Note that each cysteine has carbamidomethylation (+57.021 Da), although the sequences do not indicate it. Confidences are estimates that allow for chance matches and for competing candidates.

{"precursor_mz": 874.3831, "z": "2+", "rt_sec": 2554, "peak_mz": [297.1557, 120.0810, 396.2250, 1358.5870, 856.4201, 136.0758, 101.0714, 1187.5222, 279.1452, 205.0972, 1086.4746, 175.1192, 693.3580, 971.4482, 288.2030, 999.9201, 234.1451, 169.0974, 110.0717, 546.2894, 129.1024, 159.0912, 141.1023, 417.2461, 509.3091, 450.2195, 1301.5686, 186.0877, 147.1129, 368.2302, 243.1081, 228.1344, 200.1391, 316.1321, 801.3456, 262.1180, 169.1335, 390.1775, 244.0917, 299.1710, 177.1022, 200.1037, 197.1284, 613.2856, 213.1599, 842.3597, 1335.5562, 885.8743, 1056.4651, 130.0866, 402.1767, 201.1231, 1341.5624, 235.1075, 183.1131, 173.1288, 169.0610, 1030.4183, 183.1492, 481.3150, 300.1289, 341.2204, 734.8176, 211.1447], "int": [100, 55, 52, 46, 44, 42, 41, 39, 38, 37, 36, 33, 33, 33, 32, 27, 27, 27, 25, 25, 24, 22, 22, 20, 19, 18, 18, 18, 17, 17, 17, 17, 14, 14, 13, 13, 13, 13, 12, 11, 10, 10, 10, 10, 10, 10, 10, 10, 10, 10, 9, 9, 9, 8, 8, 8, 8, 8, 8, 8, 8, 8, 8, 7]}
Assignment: FGGQGNTDDYFEELR (confidence 0.99)
Monoisotopic mass: 1746.7485 Da | Matched intensity: 47% | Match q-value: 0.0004 | Protein match: Fatty acid synthase subunit beta (FAS1, P07149) | Protein positions: 160-174 | Precursor neutral mass: 1746.752 Da | Cleavage: one end was not made by the enzyme
Annotation:
  120.0810 imm(F)
  1358.5870 y_11
  856.4201 y_6
  136.0758 imm(Y)
  101.0714 imm(Q)
  1187.5222 y_9
  205.0972 b_2
  1086.4746 y_8
  175.1192 y_1
  693.3580 y_5
  971.4482 y_7
  288.2030 y_2
  546.2894 y_4
  417.2461 y_3
  1301.5686 y_10
  186.0877 int(GQ)
  243.1081 int(GGQ)
  262.1180 b_3
  390.1775 b_4
  177.1022 a_2
  1341.5624 y_11-NH3
  300.1289 int(QGN)
  734.8176 y_12-H2O 2+

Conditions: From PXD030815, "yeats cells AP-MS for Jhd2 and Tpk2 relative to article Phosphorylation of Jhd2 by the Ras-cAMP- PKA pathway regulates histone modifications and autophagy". The sample derives from Saccharomyces cerevisiae. Conditions of this sample: material: affinity-purified protein complexes from cell lysate; medium: YPD rich medium; time: grown to OD600 1.0; extract: anti-FLAG or IgG bead affinity purification, on-bead trypsin digest. The peptides result from digestion with trypsin. Peptides were fragmented with HCD and the spectra were recorded on Q Exactive HF.